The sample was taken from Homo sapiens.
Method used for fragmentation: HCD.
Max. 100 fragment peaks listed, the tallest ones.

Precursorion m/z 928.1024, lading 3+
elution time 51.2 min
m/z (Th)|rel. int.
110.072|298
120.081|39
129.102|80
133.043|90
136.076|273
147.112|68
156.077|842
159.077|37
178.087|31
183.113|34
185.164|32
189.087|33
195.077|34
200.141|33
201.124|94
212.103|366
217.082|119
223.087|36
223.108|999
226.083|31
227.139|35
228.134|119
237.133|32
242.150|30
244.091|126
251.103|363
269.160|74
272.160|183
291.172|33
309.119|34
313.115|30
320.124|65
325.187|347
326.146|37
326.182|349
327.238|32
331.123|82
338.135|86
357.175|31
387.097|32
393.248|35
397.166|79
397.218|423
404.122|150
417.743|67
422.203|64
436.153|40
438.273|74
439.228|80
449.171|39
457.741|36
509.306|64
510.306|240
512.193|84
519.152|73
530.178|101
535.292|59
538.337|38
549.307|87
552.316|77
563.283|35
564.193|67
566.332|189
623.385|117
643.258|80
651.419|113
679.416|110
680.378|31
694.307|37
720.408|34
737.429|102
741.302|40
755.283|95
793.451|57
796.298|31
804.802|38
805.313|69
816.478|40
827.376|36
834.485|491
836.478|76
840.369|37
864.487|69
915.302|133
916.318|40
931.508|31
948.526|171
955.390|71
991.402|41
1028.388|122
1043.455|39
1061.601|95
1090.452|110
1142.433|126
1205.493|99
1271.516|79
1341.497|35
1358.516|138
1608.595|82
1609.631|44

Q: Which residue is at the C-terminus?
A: Histidine (H)

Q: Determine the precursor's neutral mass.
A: Applying (m/z − 1.00728) × 3 yields 2781.285 Da.

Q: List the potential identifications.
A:
* SYSENLC[Carbamidomethyl]HVDC[Carbamidomethyl]QDLLNPNLLAGIH - very strong

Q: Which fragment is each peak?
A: y1 at 156.077 | y2 at 269.160 | y3 at 326.182 | y4 at 397.218 | y5 at 510.306 | y6 at 623.385 | y7 at 737.429 | y8 at 834.485 | y8(2+) at 417.743 | y9 at 948.526 | y10 at 1061.601 | b2 at 251.103 | b3 at 338.135 | b6 at 694.307 | b8 at 991.402 | b9 at 1090.452 | b10 at 1205.493 | b13 at 1608.595 | b13(2+) at 804.802 | y7-NH3 at 720.408 | y9-NH3 at 931.508 | b3-H2O at 320.124 | b4-H2O at 449.171 | b5-NH3 at 564.193 | b13-NH3(2+) at 796.298 | a2 at 223.108 | int(SE-CO) at 189.087 | int(NL-CO) at 200.141 | int(NP) at 212.103 | int(SE) at 217.082 | int(EN-H2O) at 226.083 | int(NL) at 228.134 | int(HV) at 237.133 | int(LAG) at 242.150 | int(EN) at 244.091 | int(SEN-H2O) at 313.115 | int(LNP) at 325.187 | int(NPN) at 326.146 | int(SEN) at 331.123 | int(ENL) at 357.175 | int(C[Carbamidomethyl]HV) at 397.166 | int(DC[Carbamidomethyl]Q) at 404.122 | int(LLNP) at 438.273 | int(LNPN) at 439.228 | int(PNLLA) at 509.306 | int(C[Carbamidomethyl]HVD) at 512.193 | int(DC[Carbamidomethyl]QD) at 519.152 | int(PNLLAG) at 566.332 | H immonium at 110.072 | C(cam) immonium at 133.043 | Y immonium at 136.076

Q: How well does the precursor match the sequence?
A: Compared with the calculated m/z (928.1023), the error amounts to +0.1 ppm.

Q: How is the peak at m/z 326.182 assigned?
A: The signal at m/z 326.182 corresponds to y3, namely the last 3 residues (GIH), charge 1+.

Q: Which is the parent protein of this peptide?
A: Lysozyme-like protein 6 (LYZL6, O75951), residues 88 to 111.